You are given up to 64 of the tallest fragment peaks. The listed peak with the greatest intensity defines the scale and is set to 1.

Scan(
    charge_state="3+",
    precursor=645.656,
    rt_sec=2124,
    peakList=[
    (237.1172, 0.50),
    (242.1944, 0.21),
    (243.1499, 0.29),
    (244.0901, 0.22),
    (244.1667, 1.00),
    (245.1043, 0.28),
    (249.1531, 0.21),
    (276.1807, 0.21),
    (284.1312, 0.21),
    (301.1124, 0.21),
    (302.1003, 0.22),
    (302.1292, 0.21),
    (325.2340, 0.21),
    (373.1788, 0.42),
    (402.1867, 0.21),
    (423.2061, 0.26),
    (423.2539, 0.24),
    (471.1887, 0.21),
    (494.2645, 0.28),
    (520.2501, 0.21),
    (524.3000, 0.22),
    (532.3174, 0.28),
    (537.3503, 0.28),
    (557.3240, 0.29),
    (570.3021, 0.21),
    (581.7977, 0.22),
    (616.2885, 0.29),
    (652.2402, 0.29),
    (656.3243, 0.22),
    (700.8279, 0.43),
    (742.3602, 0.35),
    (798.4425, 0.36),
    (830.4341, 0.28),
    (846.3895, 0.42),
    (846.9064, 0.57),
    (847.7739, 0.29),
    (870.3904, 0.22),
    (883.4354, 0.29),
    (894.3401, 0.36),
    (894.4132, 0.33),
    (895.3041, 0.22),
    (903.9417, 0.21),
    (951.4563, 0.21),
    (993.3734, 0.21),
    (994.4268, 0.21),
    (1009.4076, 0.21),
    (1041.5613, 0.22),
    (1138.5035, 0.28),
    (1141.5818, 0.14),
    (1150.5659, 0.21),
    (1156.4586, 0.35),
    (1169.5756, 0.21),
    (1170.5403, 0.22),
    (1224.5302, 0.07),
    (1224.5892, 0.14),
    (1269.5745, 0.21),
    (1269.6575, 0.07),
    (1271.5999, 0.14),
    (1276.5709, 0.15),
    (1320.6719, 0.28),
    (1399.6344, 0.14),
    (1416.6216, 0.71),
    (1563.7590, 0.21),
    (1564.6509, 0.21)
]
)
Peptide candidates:
  KFFIYVQDYDEKDPK: 0.99
Calculated monoisotopic mass: 1933.9462 Da
Explained intensity: 19%
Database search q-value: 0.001
Protein: Guanosine nucleotide diphosphate dissociation inhibitor (COLO4_14406, A0A1R3JSE2)
Species: Corchorus olitorius
Marked peaks: 244.1667 [y2]; 276.1807 [b2]; 423.2539 [b3]; 798.4425 [b6]; 846.3895 [b13++]; 894.4132 [y7]; 903.9417 [y14++]; 1009.4076 [y8]; 1041.5613 [b8]; 1399.6344 [y11]

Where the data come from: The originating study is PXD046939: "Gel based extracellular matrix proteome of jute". Organism(s): Corchorus olitorius. Enzyme: trypsin. The instrument in this experiment was TripleTOF 6600.